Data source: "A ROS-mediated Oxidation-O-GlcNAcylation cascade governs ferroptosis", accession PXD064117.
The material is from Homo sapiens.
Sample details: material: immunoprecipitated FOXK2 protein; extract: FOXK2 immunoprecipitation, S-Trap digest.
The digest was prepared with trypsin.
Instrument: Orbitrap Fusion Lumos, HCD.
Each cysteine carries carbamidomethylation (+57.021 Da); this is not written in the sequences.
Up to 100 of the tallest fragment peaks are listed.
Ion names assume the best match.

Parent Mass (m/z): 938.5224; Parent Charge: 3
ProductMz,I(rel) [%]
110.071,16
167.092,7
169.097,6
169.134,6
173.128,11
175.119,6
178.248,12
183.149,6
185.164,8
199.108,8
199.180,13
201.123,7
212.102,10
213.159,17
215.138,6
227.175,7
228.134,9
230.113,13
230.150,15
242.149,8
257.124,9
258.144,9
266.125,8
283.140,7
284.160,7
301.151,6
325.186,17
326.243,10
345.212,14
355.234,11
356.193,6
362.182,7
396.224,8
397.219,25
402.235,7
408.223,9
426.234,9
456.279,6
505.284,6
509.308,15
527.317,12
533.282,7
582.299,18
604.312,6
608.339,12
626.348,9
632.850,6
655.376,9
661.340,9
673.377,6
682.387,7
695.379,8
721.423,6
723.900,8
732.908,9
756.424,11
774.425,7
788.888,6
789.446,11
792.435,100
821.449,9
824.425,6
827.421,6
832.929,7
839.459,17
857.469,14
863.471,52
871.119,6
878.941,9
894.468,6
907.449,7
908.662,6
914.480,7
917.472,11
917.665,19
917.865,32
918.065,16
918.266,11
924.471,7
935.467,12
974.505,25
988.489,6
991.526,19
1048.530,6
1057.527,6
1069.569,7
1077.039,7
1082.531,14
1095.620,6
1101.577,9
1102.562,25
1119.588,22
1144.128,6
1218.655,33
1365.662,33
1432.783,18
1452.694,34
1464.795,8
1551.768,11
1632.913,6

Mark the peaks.
110.071,imm H
169.097,AP internal
173.128,TV-CO internal
185.164,IV-CO internal
199.108,TP internal
199.180,a2
201.123,TV internal
212.102,QT-H2O internal
213.159,IV internal
215.138,TI internal
227.175,b2
228.134,VQ internal
230.113,QT internal
242.149,y2-H2O
257.124,QQ internal
266.125,QH internal
283.140,y5-NH3++
301.151,QTA internal
325.186,PVQ internal
355.234,b3
356.193,VQQ internal
396.224,PLGQ internal
397.219,y3
426.234,TPVQ internal
456.279,b4
509.308,b5-H2O
527.317,b5
533.282,PLGQH internal
582.299,y5
626.348,PVQTVT internal
655.376,b6
661.340,PLGQHQ internal
695.379,y6
756.424,b7
792.435,y7
839.459,b8-H2O
857.469,b8
863.471,y8
974.505,y9-NH3
991.526,y9
1102.562,y10-NH3
1119.588,y10
1144.128,y21++
1218.655,y11
1432.783,y13
1464.795,b14-H2O
1632.913,y15

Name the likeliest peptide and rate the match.
IIQTAQTTPVQTVTIVQQAPLGQHQL
How sure: 0.99

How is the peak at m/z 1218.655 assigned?
m/z 1218.655 is assigned as y11, that is, the last 11 residues (VQQAPLGQHQL), charge 1+.